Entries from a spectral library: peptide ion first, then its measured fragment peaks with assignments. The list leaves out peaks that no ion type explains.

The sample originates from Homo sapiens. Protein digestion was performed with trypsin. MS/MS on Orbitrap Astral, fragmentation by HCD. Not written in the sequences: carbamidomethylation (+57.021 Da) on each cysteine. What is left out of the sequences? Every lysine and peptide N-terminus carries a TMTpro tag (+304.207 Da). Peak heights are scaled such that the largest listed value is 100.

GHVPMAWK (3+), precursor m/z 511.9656
```text
110.071  34 = imm. H
159.091  11 = imm. W
201.105  25 = int(PM-CO)
229.099  39 = int(PM)
250.152  36 = b2^2+
299.683  10 = b3^2+
300.136  13 = int(PMA)
305.213  11 = tag ion
348.214  25 = b4^2+
362.236  40 = b1
413.731  11 = b5^2+
451.319  32 = y1
468.764  9 = y5^2+
471.302  35 = a2
499.296  100 = b2
570.369  50 = a3
598.362  55 = b3
637.396  37 = y2
708.439  40 = y3
839.471  7 = y4
936.528  8 = y5
```
Confidence: 0.99